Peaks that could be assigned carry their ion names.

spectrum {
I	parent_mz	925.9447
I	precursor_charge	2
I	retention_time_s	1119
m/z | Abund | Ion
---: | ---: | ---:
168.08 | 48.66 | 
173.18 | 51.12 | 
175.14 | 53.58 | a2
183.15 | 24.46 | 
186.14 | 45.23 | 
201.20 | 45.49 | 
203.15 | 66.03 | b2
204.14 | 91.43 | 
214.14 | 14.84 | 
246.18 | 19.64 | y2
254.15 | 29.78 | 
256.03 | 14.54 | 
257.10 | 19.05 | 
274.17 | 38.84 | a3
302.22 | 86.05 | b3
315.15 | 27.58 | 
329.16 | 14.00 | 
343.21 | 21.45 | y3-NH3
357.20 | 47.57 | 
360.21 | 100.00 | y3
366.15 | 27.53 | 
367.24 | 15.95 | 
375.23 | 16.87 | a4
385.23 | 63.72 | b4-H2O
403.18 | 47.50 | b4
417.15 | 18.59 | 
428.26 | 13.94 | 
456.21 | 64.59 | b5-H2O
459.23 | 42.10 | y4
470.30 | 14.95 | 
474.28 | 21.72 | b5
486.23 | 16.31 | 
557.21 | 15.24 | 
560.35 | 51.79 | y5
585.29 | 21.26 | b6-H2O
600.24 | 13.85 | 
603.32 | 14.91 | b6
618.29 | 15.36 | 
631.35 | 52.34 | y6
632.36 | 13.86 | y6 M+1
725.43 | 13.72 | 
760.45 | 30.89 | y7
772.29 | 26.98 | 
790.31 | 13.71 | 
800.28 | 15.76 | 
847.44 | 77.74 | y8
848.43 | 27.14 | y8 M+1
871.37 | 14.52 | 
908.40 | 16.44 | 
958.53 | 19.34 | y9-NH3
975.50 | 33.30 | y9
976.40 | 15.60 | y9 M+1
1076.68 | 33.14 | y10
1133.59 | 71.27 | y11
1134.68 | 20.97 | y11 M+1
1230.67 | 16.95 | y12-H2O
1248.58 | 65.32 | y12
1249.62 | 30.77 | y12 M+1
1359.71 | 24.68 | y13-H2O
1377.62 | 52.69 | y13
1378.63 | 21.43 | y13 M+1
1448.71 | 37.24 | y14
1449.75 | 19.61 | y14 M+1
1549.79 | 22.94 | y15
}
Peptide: CVVTAEDGTQSEATVNVK (0.99)
Chemical formula: C75H127N21O31S; Theoretical neutral mass: 1849.8728 Da; Precursor error: +1.1 ppm; Matched intensity: 66%; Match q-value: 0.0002; Order not fixed by the main ion series: C1-V2, V17-K18

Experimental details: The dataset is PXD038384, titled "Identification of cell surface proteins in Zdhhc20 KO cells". Species sampled: Mus musculus. The protein sample was treated with trypsin for digestion. Mass spectrometer Orbitrap Fusion Lumos, fragmentation HCD. Fragments were measured at unit resolution, so match them within 0.5 m/z.